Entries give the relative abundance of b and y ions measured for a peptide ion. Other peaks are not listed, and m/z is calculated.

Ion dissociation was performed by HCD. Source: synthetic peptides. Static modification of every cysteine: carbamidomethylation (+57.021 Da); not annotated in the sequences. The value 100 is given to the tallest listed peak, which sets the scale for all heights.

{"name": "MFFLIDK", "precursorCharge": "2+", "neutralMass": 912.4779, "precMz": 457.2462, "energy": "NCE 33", "x": [147.11, 262.14, 279.12, 375.22, 426.18, 488.31, 635.38, 782.44], "intensity": [37, 100, 23, 66, 9, 33, 73, 34], "assignment": ["y1", "y2", "b2", "y3", "b3", "y4", "y5", "y6"]}

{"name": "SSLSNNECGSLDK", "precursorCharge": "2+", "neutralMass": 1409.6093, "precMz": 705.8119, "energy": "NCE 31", "x": [147.11, 175.07, 262.14, 288.16, 375.22, 461.70, 462.26, 519.28, 562.24, 603.27, 618.78, 679.31, 732.32, 808.35, 892.35, 922.39, 1036.44, 1123.47, 1236.55], "intensity": [68, 28, 100, 22, 35, 4, 29, 37, 1, 14, 3, 50, 1, 25, 1, 38, 41, 98, 8], "assignment": ["y1", "b2", "y2", "b3", "y3", "y8 2+", "y4", "y5", "y10 2+", "b6", "y11 2+", "y6", "b7", "y7", "b8", "y8", "y9", "y10", "y11"]}

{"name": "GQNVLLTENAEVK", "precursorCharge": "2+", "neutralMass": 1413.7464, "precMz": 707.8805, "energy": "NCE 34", "x": [147.11, 186.09, 246.18, 300.13, 375.22, 399.20, 446.26, 512.28, 558.32, 560.30, 689.35, 790.39, 903.48, 1016.56, 1115.63, 1229.67], "intensity": [34, 79, 12, 73, 10, 25, 13, 14, 8, 21, 22, 83, 86, 100, 12, 27], "assignment": ["y1", "b2", "y2", "b3", "y3", "b4", "y4", "b5", "y10 2+", "y5", "y6", "y7", "y8", "y9", "y10", "y11"]}

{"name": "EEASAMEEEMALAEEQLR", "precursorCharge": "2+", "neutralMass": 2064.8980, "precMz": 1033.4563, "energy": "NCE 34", "x": [175.12, 259.09, 288.20, 330.13, 416.26, 545.30, 674.35, 745.38, 858.47, 929.51, 1060.55, 1189.59, 1318.63, 1447.67, 1578.71, 1649.75, 1736.78], "intensity": [73, 59, 12, 34, 23, 58, 47, 94, 85, 87, 100, 70, 82, 83, 69, 17, 15], "assignment": ["y1", "b2", "y2", "b3", "y3", "y4", "y5", "y6", "y7", "y8", "y9", "y10", "y11", "y12", "y13", "y14", "y15"]}

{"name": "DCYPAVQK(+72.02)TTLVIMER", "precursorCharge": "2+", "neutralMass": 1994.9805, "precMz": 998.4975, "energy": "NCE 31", "x": [175.12, 304.16, 435.20, 548.29, 645.86, 724.86, 760.44, 779.44, 861.49, 962.53, 1135.51, 1162.65, 1290.71, 1460.81, 1557.87], "intensity": [97, 18, 27, 100, 11, 2, 31, 60, 68, 62, 10, 55, 97, 3, 27], "assignment": ["y1", "y2", "y3", "y4", "y10 2+", "b12 2+", "y6", "y13 2+", "y7", "y8", "b9", "y9", "y10", "y12", "y13"]}

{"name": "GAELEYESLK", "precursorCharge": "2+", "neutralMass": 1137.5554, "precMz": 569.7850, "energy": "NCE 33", "x": [129.07, 147.11, 258.11, 260.20, 347.23, 371.19, 476.27, 639.33, 768.38, 881.46, 1010.50], "intensity": [69, 49, 62, 16, 99, 5, 31, 85, 100, 82, 31], "assignment": ["b2", "y1", "b3", "y2", "y3", "b4", "y4", "y5", "y6", "y7", "y8"]}